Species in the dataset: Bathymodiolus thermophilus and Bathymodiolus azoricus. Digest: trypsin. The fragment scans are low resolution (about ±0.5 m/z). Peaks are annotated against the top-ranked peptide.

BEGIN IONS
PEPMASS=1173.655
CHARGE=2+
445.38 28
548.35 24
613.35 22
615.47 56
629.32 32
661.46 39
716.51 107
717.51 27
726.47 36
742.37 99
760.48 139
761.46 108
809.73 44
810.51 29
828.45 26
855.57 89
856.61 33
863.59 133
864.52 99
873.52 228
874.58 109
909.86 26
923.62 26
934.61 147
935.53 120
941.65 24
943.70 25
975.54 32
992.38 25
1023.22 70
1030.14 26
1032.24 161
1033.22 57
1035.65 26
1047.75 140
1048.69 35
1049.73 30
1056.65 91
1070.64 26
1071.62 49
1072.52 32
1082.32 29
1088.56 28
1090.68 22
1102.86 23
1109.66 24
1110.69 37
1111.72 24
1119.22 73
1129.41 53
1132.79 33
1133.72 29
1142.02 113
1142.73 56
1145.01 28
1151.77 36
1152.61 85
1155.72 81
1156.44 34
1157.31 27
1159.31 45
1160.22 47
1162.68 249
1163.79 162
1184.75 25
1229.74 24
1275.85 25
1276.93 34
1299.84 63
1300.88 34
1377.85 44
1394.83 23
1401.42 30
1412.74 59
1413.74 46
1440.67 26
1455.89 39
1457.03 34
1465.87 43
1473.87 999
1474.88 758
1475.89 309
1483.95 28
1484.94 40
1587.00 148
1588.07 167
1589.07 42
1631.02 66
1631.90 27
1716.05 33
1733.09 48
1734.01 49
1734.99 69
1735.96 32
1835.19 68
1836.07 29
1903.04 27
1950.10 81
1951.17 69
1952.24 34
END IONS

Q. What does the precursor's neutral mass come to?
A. 2345.295 Da; that is (m/z − 1.00728) times 2.

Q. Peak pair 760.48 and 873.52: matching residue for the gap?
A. With a residue mass of 113.08, leucine or isoleucine (L/I) matches the gap of 113.04.

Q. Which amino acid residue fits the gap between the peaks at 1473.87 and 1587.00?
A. Gap of 113.13 observed, consistent with residue mass 113.08 for leucine or isoleucine (L/I).

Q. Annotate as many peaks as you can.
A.
y4 445.38
y6 615.47
y7 716.51
y8 863.59
y9 934.61
y10 1047.75
y11 1162.68
y12 1275.85
y14 1473.87
y15 1587.00
y17 1835.19
y18 1950.10
y18++ 975.54
y19++ 1032.24
b6 613.35
b7 760.48
b8 873.52
b10 1071.62
b11 1184.75
b12 1299.84
b13 1412.74
b14 1483.95
b15 1631.02
y16-H2O 1716.05
b7-H2O 742.37
b8-H2O 855.57
b13-H2O 1394.83
b14-H2O 1465.87
y7 13C 717.51
b8-H2O 13C 856.61
b8 13C 874.58
y10 13C 1048.69
b10 13C 1072.52
y11 13C 1163.79
b12 13C 1300.88
b13 13C 1413.74
y14 13C 1474.88
y15 13C 1588.07
b15 13C 1631.90
y17 13C 1836.07
y18 13C 1951.17

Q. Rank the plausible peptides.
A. AIVIDTM[Oxidation]LPTLDIAFTGLNIAK (confidence 0.99)

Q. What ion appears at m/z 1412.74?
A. The peak at m/z 1412.74 is b13: the first 13 residues (AIVIDTMLPTLDI), charge 1+.